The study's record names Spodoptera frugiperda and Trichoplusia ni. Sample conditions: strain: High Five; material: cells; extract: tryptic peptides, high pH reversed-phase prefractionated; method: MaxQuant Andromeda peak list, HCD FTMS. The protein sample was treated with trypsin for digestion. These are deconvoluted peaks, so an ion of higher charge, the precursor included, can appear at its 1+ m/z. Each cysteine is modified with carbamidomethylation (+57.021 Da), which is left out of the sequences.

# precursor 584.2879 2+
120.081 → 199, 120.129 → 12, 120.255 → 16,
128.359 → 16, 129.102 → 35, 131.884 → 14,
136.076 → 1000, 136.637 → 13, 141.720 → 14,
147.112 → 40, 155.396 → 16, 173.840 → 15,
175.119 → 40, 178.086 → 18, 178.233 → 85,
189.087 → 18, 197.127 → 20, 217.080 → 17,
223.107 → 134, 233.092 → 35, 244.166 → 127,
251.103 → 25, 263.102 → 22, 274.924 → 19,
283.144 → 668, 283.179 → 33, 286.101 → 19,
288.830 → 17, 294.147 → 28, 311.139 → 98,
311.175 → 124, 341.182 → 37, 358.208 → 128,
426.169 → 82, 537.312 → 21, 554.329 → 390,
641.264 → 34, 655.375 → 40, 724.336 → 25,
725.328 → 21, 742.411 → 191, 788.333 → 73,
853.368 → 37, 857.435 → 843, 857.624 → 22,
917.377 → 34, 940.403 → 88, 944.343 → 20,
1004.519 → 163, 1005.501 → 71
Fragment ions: imm F (120.081) | y1-H2O (129.102) | imm Y (136.076) | y1 (147.112) | internal-ST (189.087) | internal-PV (197.127) | y2 (244.166) | internal-FN[Deamidated] (263.102) | a2 (283.144) | b2 (311.139) | y3-NH3 (341.182) | y3 (358.208) | b3 (426.169) | y5 (554.329) | y6 (655.375) | y7 (742.411) | y8 (857.435)
Rank 1: YFN[Deamidated]STPVNPK
Confidence: 0.99
Modifications: deamidation on N3; Calculated mass: 1166.5608 Da; Mass error: +0.4 ppm; Explained intensity: 75%; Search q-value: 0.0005; Species: Trichoplusia ni; Measured neutral mass: 1166.561 Da